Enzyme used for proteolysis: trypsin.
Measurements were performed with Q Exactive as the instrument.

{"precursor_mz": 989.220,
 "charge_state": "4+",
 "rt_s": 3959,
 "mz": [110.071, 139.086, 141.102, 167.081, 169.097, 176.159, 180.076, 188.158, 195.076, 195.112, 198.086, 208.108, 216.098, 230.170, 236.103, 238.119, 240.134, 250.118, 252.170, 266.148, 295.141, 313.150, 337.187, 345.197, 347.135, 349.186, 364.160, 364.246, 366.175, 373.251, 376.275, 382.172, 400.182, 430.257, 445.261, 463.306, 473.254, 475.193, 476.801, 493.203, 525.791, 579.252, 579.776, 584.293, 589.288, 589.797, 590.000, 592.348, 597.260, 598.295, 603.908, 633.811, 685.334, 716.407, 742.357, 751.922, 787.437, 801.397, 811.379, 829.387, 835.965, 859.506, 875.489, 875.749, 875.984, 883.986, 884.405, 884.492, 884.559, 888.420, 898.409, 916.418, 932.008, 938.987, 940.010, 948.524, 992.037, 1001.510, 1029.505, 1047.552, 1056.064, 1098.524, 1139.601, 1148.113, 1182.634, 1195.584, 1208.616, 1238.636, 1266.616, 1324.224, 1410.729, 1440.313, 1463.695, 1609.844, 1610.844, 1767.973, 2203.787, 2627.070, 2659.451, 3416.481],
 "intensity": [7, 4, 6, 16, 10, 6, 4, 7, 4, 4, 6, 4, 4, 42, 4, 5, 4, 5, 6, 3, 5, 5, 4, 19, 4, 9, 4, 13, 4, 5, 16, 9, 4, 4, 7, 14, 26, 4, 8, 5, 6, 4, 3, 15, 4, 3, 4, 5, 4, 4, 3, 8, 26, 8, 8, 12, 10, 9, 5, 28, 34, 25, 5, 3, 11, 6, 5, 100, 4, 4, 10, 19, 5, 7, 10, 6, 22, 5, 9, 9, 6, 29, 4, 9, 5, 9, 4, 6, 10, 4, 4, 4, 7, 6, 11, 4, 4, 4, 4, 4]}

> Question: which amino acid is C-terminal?
It is lysine (K).

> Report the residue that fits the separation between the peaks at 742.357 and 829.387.
The gap comes to 87.030. The residue that fits is serine (S), residue mass 87.032.

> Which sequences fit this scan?
(+229.16)-DQPDGSSLS(+79.97)PAQS(+79.97)PSQSQPPAASSLREPGLESK(+229.16)
Estimated confidence: 95%

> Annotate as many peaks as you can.
* 376.275 = y(1)
* 463.306 = y(2)
* 592.348 = y(3)
* 859.506 = y(6)
* 430.257 = y(6)++
* 716.407 = y(11)++
* 751.922 = y(12)++
* 787.437 = y(13)++
* 835.965 = y(14)++
* 1767.973 = y(15)
* 884.492 = y(15)++
* 590.000 = y(15)+++
* 948.524 = y(16)++
* 992.037 = y(17)++
* 1056.064 = y(18)++
* 1148.113 = y(20)++
* 345.197 = b(1)
* 473.254 = b(2)
* 685.334 = b(4)
* 742.357 = b(5)
* 829.387 = b(6)
* 916.418 = b(7)
* 1029.505 = b(8)
* 875.489 = y(15)-H2O++
* 875.984 = y(15)-NH3++
* 940.010 = y(16)-NH3++
* 1047.552 = y(18)-NH3++
* 1139.601 = y(20)-NH3++
* 811.379 = b(6)-H2O
* 898.409 = b(7)-H2O
* 1098.524 = b(9)-H3PO4
* 1195.584 = b(10)-H3PO4
* 1266.616 = b(11)-H3PO4
* 445.261 = a(2)
* 801.397 = a(6)
* 888.420 = a(7)
* 1001.510 = a(8)
* 141.102 = internal PA-CO
* 169.097 = internal PA
* 195.112 = internal PP
* 198.086 = internal SQ-H2O
* 216.098 = internal SQ
* 240.134 = internal PAA
* 266.148 = internal PPA
* 295.141 = internal PSQ-H2O
* 313.150 = internal PSQ
* 337.187 = internal PPAA
* 400.182 = internal PSQS
* 230.170 = whole tag

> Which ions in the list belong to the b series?
b1, b2, b4, b5, b6, b7 and b8.

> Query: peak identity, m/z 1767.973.
m/z 1767.973: y(15), the last 15 residues (PPAASSLREPGLESK), charge 1+.

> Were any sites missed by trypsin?
1: after R26.

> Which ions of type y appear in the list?
y1, y2, y3, y6, y11, y12, y13, y14, y15, y16, y17, y18 and y20.